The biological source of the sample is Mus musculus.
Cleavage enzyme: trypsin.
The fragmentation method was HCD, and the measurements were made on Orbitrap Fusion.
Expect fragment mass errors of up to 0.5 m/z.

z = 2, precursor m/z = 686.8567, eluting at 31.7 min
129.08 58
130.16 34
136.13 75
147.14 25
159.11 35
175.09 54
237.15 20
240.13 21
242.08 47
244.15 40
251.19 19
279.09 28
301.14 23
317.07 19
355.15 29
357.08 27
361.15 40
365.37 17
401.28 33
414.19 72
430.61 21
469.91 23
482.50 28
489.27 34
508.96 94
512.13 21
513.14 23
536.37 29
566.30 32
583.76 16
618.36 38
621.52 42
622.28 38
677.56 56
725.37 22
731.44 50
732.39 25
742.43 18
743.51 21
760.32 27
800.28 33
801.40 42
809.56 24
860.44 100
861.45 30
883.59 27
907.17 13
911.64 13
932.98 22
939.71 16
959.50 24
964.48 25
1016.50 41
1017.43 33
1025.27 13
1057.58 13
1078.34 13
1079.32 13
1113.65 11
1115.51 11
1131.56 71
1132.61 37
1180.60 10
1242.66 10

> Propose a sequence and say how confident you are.
[Acetyl]-AQDGVELEKSVR
Match probability: 0.99

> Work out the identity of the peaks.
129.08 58 ?
130.16 34 ?
136.13 75 ?
147.14 25 ?
159.11 35 ?
175.09 54 y1
237.15 20 ?
240.13 21 ?
242.08 47 b2
244.15 40 ?
251.19 19 ?
279.09 28 ?
301.14 23 ?
317.07 19 ?
355.15 29 ?
357.08 27 b3
361.15 40 y3
365.37 17 ?
401.28 33 ?
414.19 72 b4
430.61 21 y7++
469.91 23 ?
482.50 28 ?
489.27 34 y4
508.96 94 y9++
512.13 21 ?
513.14 23 b5
536.37 29 ?
566.30 32 y10++
583.76 16 ?
618.36 38 y5
621.52 42 ?
622.28 38 ?
677.56 56 prec-H2O++
725.37 22 ?
731.44 50 y6
732.39 25 y6 iso1
742.43 18 ?
743.51 21 ?
760.32 27 ?
800.28 33 ?
801.40 42 ?
809.56 24 ?
860.44 100 y7
861.45 30 y7 iso1
883.59 27 ?
907.17 13 ?
911.64 13 ?
932.98 22 ?
939.71 16 ?
959.50 24 y8
964.48 25 ?
1016.50 41 y9
1017.43 33 y9 iso1
1025.27 13 ?
1057.58 13 ?
1078.34 13 ?
1079.32 13 ?
1113.65 11 y10-H2O
1115.51 11 ?
1131.56 71 y10
1132.61 37 y10 iso1
1180.60 10 b11-H2O
1242.66 10 y11-NH3

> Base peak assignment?
m/z 860.44, ion y7, the last 7 residues (ELEKSVR), charge 1+.

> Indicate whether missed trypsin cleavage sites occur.
1 skipped, after K9.